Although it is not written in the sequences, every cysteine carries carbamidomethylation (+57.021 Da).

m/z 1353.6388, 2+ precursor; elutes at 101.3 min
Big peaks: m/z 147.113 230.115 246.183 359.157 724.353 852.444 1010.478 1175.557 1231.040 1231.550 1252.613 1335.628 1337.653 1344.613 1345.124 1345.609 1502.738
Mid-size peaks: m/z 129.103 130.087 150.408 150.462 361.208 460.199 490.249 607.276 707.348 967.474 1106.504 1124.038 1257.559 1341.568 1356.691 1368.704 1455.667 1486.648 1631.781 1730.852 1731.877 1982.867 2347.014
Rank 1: TQETLDQCVEHIGEVDKSFEDVK (0.99)
Modified residues: only the fixed ones
Formula: C114H180N30O44S
Monoisotopic mass: 2705.2490 Da
Intensity explained: 58%
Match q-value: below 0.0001
Organism: Candida albicans
Peak annotations:
1345.12,p-NH3(2+)
1231.55,b21(2+) 13C
1252.61,y11
230.12,b2
852.44,y7
1231.04,b21(2+)
1344.61,p-H2O(2+)
1502.74,y13
246.18,y2
724.35,y6
359.16,b3
147.11,y1
1341.57,b11
490.25,y4
129.10,y1-H2O
967.47,y8
1124.04,y19(2+)
460.20,b4
1631.78,y14
361.21,y3
130.09,y1-NH3
1730.85,y15

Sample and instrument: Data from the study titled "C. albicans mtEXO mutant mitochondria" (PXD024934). The sample derives from Candida albicans. Sample details: material: isolated mitochondria; extract: FASP trypsin digest. Digest: trypsin. These are HCD spectra acquired on LTQ Orbitrap Elite.